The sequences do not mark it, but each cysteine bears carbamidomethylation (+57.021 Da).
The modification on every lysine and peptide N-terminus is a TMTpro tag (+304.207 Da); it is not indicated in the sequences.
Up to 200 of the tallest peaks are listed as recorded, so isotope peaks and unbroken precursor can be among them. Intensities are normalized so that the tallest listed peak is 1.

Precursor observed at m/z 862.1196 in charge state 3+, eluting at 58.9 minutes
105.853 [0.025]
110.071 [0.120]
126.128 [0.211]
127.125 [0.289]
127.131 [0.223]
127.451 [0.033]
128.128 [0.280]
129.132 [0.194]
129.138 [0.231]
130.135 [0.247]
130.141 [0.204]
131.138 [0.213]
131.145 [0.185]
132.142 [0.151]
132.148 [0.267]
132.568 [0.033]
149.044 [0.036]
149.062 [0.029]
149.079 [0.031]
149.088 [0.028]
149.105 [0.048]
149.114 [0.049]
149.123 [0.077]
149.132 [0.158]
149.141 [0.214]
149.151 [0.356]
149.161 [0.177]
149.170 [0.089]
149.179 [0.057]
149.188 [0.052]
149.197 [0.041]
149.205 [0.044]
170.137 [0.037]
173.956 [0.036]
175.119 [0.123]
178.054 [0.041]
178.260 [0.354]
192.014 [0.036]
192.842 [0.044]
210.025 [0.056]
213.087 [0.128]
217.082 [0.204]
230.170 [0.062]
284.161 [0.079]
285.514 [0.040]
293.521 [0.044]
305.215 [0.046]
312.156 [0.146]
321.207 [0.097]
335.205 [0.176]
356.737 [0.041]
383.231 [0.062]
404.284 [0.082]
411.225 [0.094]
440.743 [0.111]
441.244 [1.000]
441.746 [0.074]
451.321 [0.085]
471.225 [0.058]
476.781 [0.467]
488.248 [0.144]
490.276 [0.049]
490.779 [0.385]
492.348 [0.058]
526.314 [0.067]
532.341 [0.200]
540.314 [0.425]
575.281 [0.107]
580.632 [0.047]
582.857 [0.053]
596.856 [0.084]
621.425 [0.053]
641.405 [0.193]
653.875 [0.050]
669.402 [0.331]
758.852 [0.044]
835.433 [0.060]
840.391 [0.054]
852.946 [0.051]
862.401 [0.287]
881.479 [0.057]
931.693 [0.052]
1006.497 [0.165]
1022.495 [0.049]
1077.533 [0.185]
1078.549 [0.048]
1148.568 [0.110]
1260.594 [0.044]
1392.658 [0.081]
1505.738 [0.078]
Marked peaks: nothing assigned
Hits: unassigned
Measured neutral mass: 2583.337 Da

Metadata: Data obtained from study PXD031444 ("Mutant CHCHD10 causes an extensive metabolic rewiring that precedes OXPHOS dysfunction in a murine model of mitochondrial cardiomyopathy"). Sample: Mus musculus. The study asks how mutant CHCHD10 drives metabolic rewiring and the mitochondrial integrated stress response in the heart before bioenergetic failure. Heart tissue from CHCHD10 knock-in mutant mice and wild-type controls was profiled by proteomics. The peptides come from proteins digested with trypsin. MS instrument: Orbitrap Fusion Lumos | fragmentation: HCD.